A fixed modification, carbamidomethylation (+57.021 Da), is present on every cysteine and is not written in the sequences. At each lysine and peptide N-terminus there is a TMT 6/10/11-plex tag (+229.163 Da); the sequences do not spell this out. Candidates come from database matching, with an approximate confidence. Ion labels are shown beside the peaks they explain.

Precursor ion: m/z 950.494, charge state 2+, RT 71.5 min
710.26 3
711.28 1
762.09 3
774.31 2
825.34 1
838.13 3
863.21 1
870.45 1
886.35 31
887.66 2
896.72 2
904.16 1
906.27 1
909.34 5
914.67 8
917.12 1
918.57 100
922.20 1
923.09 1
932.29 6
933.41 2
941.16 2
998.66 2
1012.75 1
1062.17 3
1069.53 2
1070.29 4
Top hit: GM[Oxidation]TSSEPISIM[Oxidation]EK 60%

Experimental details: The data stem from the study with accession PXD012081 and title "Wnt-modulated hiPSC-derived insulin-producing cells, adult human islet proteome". Species of origin: Homo sapiens. Digest: trypsin. Precursors were fragmented using CID; instrument: Orbitrap Fusion. MS2 resolution: low (0.5 m/z tolerance).